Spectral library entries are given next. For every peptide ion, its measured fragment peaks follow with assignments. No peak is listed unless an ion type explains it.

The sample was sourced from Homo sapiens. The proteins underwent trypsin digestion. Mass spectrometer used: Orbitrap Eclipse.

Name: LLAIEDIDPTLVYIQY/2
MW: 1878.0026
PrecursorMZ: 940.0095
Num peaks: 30
136.075 584 Imm-Y
182.081 137 y(1)
185.128 73 int(LA)
199.181 170 a(2)
227.175 271 b(2)
242.150 371 int(IQ)
249.160 338 int(YI-CO)
263.137 80 int(VY)
277.154 192 int(YI)
292.129 999 y(2)-H2O
293.113 661 y(2)-NH3
298.213 359 b(3)
310.140 586 y(2)
405.214 181 y(3)-H2O
423.226 100 y(3)
429.197 74 int(AIED)
540.330 67 b(5)
574.326 129 int(PTLVY)
637.346 100 b(6)-H2O
655.365 314 b(6)
687.411 134 int(PTLVYI)
768.450 189 b(7)
883.469 475 b(8)
996.529 153 y(8)
1063.565 378 b(10)-H2O
1081.581 363 b(10)
1176.644 151 b(11)-H2O
1194.665 300 b(11)
1293.721 299 b(12)
1456.792 108 b(13)
Confidence in the match: 99%

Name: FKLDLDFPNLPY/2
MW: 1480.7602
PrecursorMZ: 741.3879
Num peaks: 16
120.080 57 Imm-F
212.103 77 int(PN)
276.170 20 b(2)
279.134 999 y(2)
325.188 67 int(PNL)
344.144 21 int(DLD)
392.217 22 y(3)
472.257 28 int(FPNL)
603.316 40 y(5)
617.357 69 b(5)
714.390 30 b(6)-H2O
732.396 57 b(6)
879.462 115 b(7)
1090.564 152 b(9)
1175.655 62 a(10)
1203.643 237 b(10)
Confidence in the match: 99%

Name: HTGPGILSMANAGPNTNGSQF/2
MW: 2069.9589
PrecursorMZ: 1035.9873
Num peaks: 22
239.114 169 b(2)
277.117 183 y(2)-NH3
545.278 156 b(6)-H2O
563.293 243 b(6)
653.297 150 y(6)
676.379 306 b(7)
763.416 200 b(8)
864.387 255 y(8)
894.443 193 b(9)
904.383 293 y(9)-NH3
921.415 345 y(9)
965.484 346 b(10)
1079.524 630 b(11)
1132.565 202 b(12)-H2O
1133.542 157 b(12)-NH3
1150.571 999 b(12)
1190.544 193 b(13)-NH3
1207.593 893 b(13)
1418.696 185 b(15)
1519.717 191 b(16)
1633.772 305 b(17)
1777.822 297 b(19)
Confidence in the match: 99%

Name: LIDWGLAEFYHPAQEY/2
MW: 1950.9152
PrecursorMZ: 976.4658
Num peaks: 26
120.080 486 Imm-F
159.092 383 Imm-W
182.080 155 y(1)
185.128 331 int(LA)
199.180 800 a(2)
227.175 389 b(2)
229.119 241 int(ID)
293.113 171 y(2)-H2O
302.113 207 int(DW)
342.202 652 b(3)
359.135 487 int(DWG)
426.198 294 int(PAQE)
472.221 576 int(IDWG)
585.305 245 b(5)
607.273 687 y(5)
726.326 264 y(6)-H2O
744.336 366 y(6)
907.397 160 y(7)
1054.460 403 y(8)
1183.510 431 y(9)
1254.545 999 y(10)
1367.620 400 y(11)
1424.649 959 y(12)
1610.752 177 y(13)
1725.766 394 y(14)
1726.761 564 y(14) iso1
Confidence in the match: 99%

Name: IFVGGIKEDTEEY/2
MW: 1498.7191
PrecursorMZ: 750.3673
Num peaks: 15
120.080 329 Imm-F
136.075 320 Imm-Y
182.081 481 y(1)
233.165 862 a(2)
261.159 999 b(2)
293.113 558 y(2)-H2O
474.268 122 b(5)
913.376 144 y(7)
1060.579 154 b(10)
1083.498 192 y(9)
1140.507 389 y(10)
1189.609 276 b(11)
1221.552 147 y(11)-H2O
1239.575 767 y(11)
1318.655 170 b(12)
Confidence in the match: 99%